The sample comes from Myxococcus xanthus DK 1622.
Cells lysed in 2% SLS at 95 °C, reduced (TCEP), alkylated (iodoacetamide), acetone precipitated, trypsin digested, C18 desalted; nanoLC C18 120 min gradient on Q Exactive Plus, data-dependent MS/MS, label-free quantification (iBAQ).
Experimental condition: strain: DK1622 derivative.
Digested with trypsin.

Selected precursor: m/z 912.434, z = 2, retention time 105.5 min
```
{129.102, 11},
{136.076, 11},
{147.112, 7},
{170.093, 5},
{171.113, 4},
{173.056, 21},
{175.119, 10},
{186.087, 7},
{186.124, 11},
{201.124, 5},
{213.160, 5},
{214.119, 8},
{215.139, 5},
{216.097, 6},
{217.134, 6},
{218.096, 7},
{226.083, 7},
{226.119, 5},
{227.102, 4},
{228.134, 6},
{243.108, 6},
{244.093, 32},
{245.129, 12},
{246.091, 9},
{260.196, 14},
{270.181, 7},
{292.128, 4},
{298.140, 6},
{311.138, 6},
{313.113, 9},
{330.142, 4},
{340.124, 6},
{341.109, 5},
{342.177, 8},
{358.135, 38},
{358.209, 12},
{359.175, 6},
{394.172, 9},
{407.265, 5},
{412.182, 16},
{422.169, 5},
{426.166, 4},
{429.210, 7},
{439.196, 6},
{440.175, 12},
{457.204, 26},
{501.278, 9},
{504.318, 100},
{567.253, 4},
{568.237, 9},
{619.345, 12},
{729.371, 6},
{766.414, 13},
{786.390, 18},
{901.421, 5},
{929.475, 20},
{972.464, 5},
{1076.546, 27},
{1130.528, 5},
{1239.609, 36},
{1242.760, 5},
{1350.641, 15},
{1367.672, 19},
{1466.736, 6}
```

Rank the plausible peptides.
DGANVQYFYFDPFLK (0.99)

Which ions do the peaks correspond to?
m/z 129.102: y(1)-H2O
m/z 136.076: immonium Y
m/z 147.112: y(1)
m/z 173.056: b(2)
m/z 186.087: int. AN
m/z 186.124: int. NV-CO
m/z 214.119: int. NV
m/z 216.097: a(3)
m/z 217.134: int. PF-CO
m/z 226.083: b(3)-H2O
m/z 228.134: int. VQ
m/z 243.108: int. GAN
m/z 244.093: b(3)
m/z 245.129: int. PF
m/z 260.196: y(2)
m/z 292.128: int. QY
m/z 311.138: int. YF
m/z 330.142: a(4)
m/z 340.124: b(4)-H2O
m/z 341.109: b(4)-NH3
m/z 342.177: int. NVQ
m/z 358.135: b(4)
m/z 407.265: y(3)
m/z 426.166: int. YFD
m/z 429.210: a(5)
m/z 439.196: b(5)-H2O
m/z 440.175: b(5)-NH3
m/z 457.204: b(5)
m/z 504.318: y(4)
m/z 567.253: b(6)-H2O
m/z 568.237: b(6)-NH3
m/z 619.345: y(5)
m/z 766.414: y(6)
m/z 929.475: y(7)
m/z 1076.546: y(8)
m/z 1239.609: y(9)
m/z 1350.641: y(10)-NH3
m/z 1367.672: y(10)
m/z 1466.736: y(11)

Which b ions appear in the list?
b2, b3, b4 and b5.

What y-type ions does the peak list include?
y1, y2, y3, y4, y5, y6, y7, y8, y9, y10 and y11.